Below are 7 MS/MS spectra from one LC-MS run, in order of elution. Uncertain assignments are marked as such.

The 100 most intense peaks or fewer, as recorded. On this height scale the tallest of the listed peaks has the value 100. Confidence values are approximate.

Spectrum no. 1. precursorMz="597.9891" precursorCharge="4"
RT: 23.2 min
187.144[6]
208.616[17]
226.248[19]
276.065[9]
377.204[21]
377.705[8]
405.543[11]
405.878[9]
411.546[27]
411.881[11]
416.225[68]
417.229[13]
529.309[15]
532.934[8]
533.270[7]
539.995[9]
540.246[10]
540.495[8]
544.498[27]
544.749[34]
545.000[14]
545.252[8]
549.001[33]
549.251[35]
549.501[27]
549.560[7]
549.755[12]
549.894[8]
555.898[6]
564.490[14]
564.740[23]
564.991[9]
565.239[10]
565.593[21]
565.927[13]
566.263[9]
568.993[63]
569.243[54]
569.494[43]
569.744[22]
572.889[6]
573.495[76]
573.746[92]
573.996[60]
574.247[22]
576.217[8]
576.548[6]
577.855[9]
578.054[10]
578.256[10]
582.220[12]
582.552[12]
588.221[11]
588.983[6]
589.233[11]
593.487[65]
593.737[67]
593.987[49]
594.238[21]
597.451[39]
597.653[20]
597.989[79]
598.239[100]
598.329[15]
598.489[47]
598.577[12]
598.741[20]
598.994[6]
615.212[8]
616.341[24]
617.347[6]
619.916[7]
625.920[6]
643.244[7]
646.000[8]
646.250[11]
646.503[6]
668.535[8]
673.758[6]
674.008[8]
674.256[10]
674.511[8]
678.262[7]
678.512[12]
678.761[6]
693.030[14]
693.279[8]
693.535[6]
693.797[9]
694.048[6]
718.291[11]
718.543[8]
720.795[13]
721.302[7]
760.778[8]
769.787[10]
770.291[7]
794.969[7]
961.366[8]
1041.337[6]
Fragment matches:
416.225 y4
208.616 y4++
529.309 y5 +L
616.341 y6 +S
377.204 y7++ +H
411.546 y11+++
769.787 b13-H3PO4++
573.495 parent-H3PO4++++
593.487 parent-H2O++++
593.737 parent-NH3++++
597.989 parent++++
377.705 y7++ iso1
411.881 y11+++ iso1
417.229 y4 iso1
573.746 parent-H3PO4++++ iso1
573.996 parent-H3PO4++++ iso2
574.247 parent-H3PO4++++ iso3
593.987 parent-NH3++++ iso1
594.238 parent-NH3++++ iso2
598.239 parent++++ iso1
598.489 parent++++ iso2
598.741 parent++++ iso3
617.347 y6 iso1
770.291 b13-H3PO4++ iso1
Best hit: EGYRSS[Phospho]DS[Phospho]DERGHHSLPGSR
Match probability: 0.30
Other candidates: EGYRS[Phospho]SDS[Phospho]DERGHHSLPGSR - 0.25; EGYRS[Phospho]S[Phospho]DSDERGHHSLPGSR - 0.25
The fragments leave the site open.

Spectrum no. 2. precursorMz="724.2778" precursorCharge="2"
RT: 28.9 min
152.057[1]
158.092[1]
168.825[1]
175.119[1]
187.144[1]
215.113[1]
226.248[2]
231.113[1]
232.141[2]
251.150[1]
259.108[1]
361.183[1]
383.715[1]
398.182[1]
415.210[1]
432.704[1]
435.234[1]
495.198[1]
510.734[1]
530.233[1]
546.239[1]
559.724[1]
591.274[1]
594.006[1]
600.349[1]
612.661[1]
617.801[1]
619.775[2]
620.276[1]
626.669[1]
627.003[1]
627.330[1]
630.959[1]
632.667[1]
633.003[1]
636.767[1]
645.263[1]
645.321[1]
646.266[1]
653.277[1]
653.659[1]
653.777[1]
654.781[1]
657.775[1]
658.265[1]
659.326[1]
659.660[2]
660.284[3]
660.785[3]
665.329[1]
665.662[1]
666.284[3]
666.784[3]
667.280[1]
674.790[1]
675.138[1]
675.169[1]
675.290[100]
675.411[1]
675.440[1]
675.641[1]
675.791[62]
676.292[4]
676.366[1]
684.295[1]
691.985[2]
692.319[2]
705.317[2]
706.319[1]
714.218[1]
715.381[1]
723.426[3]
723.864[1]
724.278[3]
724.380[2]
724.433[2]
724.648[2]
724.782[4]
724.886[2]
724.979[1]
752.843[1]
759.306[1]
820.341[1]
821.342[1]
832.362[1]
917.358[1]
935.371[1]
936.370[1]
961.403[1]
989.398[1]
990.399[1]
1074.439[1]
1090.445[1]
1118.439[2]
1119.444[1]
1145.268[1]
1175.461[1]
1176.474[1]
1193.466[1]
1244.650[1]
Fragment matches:
175.119 y1 +R
232.141 y2 +G
361.183 y3 +E
591.274 y5 +TE
705.317 y6 +N
820.341 y7 +D
935.371 y8 +D
546.239 y9++ +R
619.775 y10++ +F
158.092 y1-NH3
215.113 y2-NH3
917.358 y8-H2O
1074.439 y9-NH3
259.108 b2-H3PO4
415.210 b3-H3PO4
530.233 b4-H3PO4
645.263 b5-H3PO4
759.306 b6-H3PO4
989.398 b8-H3PO4
495.198 b8-H3PO4++
1118.439 b9-H3PO4
559.724 b9-H3PO4++
1175.461 b10-H3PO4
675.290 parent-H3PO4++
724.278 parent++
620.276 y10++ iso1
646.266 b5-H3PO4 iso1
706.319 y6 iso1
821.342 y7 iso1
936.370 y8 iso1
990.399 b8-H3PO4 iso1
1119.444 b9-H3PO4 iso1
1176.474 b10-H3PO4 iso1
Best hit: [Acetyl]-S[Phospho]FRDDNTEEGR
Match probability: 0.90
Explained intensity: 51% | Bonds covered: 9 of 10

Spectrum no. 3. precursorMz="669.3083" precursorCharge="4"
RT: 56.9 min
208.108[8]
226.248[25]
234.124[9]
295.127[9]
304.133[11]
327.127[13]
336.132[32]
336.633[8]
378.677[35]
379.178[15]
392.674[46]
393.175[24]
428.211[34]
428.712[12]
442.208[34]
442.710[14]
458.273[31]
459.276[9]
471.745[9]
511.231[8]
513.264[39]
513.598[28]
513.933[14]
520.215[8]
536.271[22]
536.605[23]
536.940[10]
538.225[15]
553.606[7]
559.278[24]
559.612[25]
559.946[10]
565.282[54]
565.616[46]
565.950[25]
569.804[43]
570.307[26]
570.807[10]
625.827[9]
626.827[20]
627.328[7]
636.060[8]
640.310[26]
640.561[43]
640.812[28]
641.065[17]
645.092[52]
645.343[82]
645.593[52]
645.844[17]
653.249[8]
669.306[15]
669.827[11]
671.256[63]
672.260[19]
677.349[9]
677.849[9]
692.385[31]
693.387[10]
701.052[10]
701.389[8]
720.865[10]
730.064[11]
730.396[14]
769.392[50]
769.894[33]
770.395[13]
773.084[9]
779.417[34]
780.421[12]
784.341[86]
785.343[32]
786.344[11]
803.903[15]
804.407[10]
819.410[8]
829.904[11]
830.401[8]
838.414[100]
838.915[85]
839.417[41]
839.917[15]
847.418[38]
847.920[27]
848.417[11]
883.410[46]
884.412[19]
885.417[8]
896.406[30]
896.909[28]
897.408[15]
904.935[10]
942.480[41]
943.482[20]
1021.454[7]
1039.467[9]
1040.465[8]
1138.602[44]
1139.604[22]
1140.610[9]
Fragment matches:
458.273 y4
692.385 y6 +PH
779.417 y7 +S
942.480 y8 +Y
471.745 y8++
1138.602 y10 +PV
569.804 y10++
626.827 y11++ +N
677.349 y12++ +T
720.865 y13++ +S
769.392 y14++ +P
513.264 y14+++
896.406 y16++ +SS[Phospho]
671.256 b7
336.132 b7++
784.341 b8 +I
392.674 b8++
883.410 b9 +V
442.208 b9++
803.903 y15-H3PO4++
847.418 y16-H3PO4++
653.249 b7-H2O
327.127 b7-H2O++
819.410 b9-CH4SO
1039.467 b11-H3PO4
669.306 parent++++
336.633 b7++ iso1
393.175 b8++ iso1
442.710 b9++ iso1
459.276 y4 iso1
513.598 y14+++ iso1
513.933 y14+++ iso2
570.307 y10++ iso1
570.807 y10++ iso2
627.328 y11++ iso1
672.260 b7 iso1
677.849 y12++ iso1
693.387 y6 iso1
769.894 y14++ iso1
770.395 y14++ iso2
780.421 y7 iso1
785.343 b8 iso1
786.344 b8 iso2
804.407 y15-H3PO4++ iso1
847.920 y16-H3PO4++ iso1
848.417 y16-H3PO4++ iso2
884.412 b9 iso1
885.417 b9 iso2
896.909 y16++ iso1
897.408 y16++ iso2
943.482 y8 iso1
1040.465 b11-H3PO4 iso1
1139.604 y10 iso1
1140.610 y10 iso2
Best hit: GGHNASM[Oxidation]IVSS[Phospho]PSTNPVYSPHPSVR
Match probability: 0.98
Explained intensity: 53% | Bonds covered: 12 of 24

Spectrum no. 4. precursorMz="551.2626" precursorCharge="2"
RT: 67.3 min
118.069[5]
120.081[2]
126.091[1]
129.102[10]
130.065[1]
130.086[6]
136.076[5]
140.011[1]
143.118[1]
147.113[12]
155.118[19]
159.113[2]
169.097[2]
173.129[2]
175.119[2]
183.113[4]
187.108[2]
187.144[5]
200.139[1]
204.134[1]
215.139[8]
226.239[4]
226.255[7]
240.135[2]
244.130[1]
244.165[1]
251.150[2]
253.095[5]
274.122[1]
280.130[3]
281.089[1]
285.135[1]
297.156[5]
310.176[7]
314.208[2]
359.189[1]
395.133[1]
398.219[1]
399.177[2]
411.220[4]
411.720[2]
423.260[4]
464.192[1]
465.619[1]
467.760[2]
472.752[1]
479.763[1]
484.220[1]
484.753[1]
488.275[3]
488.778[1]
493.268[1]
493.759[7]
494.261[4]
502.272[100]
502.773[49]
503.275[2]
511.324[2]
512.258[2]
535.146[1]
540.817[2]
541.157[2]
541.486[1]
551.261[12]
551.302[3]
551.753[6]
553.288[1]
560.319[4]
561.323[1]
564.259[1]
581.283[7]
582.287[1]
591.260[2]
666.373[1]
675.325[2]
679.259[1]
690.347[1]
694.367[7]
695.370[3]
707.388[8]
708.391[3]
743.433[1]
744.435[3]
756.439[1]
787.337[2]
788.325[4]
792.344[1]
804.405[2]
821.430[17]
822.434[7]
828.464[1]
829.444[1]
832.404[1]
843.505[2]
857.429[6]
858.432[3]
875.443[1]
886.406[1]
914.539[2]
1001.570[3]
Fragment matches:
147.113 y1 +K
310.176 y2 +Y
423.260 y3 +L
560.319 y4 +H
707.388 y5 +F
821.430 y6 +N
411.220 y6++
467.760 y7++ +I
281.089 b2 +S[Phospho]I
395.133 b3 +N
679.259 b5 +FH
792.344 b6 +L
129.102 y1-H2O
130.086 y1-NH3
804.405 y6-NH3
183.113 b2-H3PO4
297.156 b3-H3PO4
581.283 b5-H3PO4
694.367 b6-H3PO4
857.429 b7-H3PO4
140.011 a1
253.095 a2
502.272 parent-H3PO4++
551.261 parent++
251.150 int. HL
285.135 int. FH
398.219 int. FHL
399.177 int. NFH
512.258 int. INFH
120.081 F immonium
136.076 Y immonium
411.720 y6++ iso1
502.773 parent-H3PO4++ iso1
503.275 parent-H3PO4++ iso2
561.323 y4 iso1
582.287 b5-H3PO4 iso1
695.370 b6-H3PO4 iso1
708.391 y5 iso1
822.434 y6 iso1
858.432 b7-H3PO4 iso1
Best hit: S[Phospho]INFHLYK
Match probability: 0.99
Explained intensity: 68% | Bonds covered: 7 of 7

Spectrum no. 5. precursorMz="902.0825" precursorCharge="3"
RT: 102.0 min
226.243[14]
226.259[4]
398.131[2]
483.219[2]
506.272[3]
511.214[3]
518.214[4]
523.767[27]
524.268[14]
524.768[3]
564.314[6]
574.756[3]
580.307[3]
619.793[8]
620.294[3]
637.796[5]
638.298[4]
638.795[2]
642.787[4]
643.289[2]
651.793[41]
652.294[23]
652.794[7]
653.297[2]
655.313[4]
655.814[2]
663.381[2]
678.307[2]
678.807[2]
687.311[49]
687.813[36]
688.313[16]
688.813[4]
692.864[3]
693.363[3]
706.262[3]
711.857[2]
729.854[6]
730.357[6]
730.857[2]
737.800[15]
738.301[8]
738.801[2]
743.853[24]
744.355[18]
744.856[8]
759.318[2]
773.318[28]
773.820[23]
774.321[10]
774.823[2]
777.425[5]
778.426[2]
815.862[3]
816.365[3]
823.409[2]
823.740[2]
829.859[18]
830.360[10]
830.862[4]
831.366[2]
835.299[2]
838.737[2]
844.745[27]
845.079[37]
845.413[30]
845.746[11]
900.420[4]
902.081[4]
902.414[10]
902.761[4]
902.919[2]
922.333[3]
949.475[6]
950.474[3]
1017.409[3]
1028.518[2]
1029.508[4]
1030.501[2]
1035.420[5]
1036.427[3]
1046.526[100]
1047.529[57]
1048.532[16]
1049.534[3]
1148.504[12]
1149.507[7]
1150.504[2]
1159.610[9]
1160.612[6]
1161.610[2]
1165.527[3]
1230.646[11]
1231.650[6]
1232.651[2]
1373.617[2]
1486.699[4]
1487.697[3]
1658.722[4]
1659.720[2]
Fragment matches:
949.475 y8
1046.526 y9 +P
523.767 y9++
922.333 b7
1035.420 b8 +L
518.214 b8++
1148.504 b9 +L
574.756 b9++
1658.722 b13
829.859 b13++
1028.518 y9-H2O
1029.508 y9-NH3
1017.409 b8-H2O
902.081 parent+++
524.268 y9++ iso1
524.768 y9++ iso2
830.360 b13++ iso1
830.862 b13++ iso2
831.366 b13++ iso3
902.414 parent+++ iso1
950.474 y8 iso1
1036.427 b8 iso1
1047.529 y9 iso1
1048.532 y9 iso2
1049.534 y9 iso3
1149.507 b9 iso1
1150.504 b9 iso2
1659.720 b13 iso1
Best hit: MHS[Phospho]MQVQLLEFFSPSRQNTSTR
Match probability: 0.60

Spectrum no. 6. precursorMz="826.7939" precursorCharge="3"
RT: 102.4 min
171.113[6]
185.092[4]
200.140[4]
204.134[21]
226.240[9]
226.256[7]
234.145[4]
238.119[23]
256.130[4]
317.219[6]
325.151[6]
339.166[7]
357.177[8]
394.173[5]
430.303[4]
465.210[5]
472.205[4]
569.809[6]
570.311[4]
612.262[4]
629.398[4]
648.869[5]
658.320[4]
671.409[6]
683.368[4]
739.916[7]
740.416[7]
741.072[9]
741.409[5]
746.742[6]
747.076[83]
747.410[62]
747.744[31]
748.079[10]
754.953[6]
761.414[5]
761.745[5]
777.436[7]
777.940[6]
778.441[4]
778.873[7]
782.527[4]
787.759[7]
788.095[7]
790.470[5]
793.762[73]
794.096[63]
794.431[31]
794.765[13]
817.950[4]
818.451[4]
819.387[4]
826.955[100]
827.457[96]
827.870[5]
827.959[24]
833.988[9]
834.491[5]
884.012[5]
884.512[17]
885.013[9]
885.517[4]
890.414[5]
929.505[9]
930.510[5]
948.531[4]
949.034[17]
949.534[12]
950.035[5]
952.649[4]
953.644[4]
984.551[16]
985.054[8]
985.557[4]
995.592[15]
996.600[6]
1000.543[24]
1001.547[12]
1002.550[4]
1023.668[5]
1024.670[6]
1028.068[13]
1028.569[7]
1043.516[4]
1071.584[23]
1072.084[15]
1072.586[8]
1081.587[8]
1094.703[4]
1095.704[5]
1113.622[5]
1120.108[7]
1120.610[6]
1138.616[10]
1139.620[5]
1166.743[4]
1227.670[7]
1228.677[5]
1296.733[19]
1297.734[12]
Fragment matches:
204.134 y2 +GK
317.219 y3 +I
430.303 y4 +L
629.398 y6 +AQ
929.505 y9 +DNA
1000.543 y10 +A
1113.622 y11 +I
1227.670 y12 +N
171.113 b2 +AV
1081.587 b11
1138.616 b12 +G
569.809 b12++
683.368 b14++ +LN
739.916 b15++ +I
570.311 b12++ iso1
740.416 b15++ iso1
930.510 y9 iso1
1001.547 y10 iso1
1002.550 y10 iso2
1139.620 b12 iso1
1228.677 y12 iso1
Best hit: AVSIKPEAGVEGLNIADNAAQLIGK
Match probability: 0.99
Explained intensity: 13% | Bonds covered: 11 of 24

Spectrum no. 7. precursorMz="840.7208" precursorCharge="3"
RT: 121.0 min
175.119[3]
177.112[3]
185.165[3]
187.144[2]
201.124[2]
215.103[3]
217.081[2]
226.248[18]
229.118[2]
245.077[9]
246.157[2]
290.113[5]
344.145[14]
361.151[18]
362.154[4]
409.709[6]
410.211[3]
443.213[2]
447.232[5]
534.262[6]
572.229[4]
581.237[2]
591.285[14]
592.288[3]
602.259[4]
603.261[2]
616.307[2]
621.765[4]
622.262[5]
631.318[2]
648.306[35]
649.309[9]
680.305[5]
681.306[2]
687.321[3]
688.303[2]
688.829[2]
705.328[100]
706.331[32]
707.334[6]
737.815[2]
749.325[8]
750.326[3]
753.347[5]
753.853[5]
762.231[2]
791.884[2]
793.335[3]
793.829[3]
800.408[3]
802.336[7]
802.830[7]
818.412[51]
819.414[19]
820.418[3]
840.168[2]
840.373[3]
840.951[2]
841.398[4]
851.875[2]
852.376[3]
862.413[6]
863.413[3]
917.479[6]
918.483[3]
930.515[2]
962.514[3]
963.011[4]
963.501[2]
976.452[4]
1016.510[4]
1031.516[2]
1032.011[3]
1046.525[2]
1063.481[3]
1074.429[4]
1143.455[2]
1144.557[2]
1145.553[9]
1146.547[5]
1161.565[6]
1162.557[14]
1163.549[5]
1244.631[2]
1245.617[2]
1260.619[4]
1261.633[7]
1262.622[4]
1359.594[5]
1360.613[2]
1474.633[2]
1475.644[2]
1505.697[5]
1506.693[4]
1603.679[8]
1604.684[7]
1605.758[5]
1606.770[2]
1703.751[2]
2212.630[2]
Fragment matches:
175.119 y1 +R
246.157 y2 +A
447.232 y4 +SN
534.262 y5 +S
591.285 y6 +G
648.306 y7 +G
705.328 y8 +G
818.412 y9 +I
409.709 y9++
917.479 y10 +V
1046.525 y11 +E
1260.619 y13 +VD
1031.516 y21++
1074.429 b10
1359.594 b13 +SVV
1474.633 b14 +D
1603.679 b15 +E
687.321 y8-H2O
688.303 y8-NH3
800.408 y9-H2O
290.113 b3-H3PO4
361.151 b4-H3PO4
602.259 b7-H3PO4
749.325 b8-H3PO4
862.413 b9-H3PO4
976.452 b10-H3PO4
1063.481 b11-H3PO4
1143.455 b11-H2O
1162.557 b12-H3PO4
1261.633 b13-H3PO4
1505.697 b15-H3PO4
201.124 int. EV-CO
215.103 int. VD
217.081 int. DE-CO
229.118 int. EV
245.077 int. DE
344.145 int. VDE
443.213 int. VVDE
616.307 int. PGSFLN
362.154 b4-H3PO4 iso1
410.211 y9++ iso1
592.288 y6 iso1
603.261 b7-H3PO4 iso1
649.309 y7 iso1
706.331 y8 iso1
707.334 y8 iso2
750.326 b8-H3PO4 iso1
819.414 y9 iso1
820.418 y9 iso2
863.413 b9-H3PO4 iso1
918.483 y10 iso1
1032.011 y21++ iso1
1475.644 b14 iso1
1506.693 b15-H3PO4 iso1
1604.684 b15 iso1
Best hit: YGS[Phospho]APGSFLNSVVDEVIGGGSSNAR
Match probability: 0.98
Explained intensity: 74% | Bonds covered: 14 of 24

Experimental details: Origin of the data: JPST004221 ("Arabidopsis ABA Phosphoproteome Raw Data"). Sample: Arabidopsis thaliana. Sample details: strain: Col-0; genotype: wild type; material: shoot; treatment: abscisic acid (ABA); dose: 50 µM; time: 90 min; extract: phosphopeptide enrichment (HAMMOC). The protease here was trypsin. MS instrument: Q Exactive | fragmentation: HCD.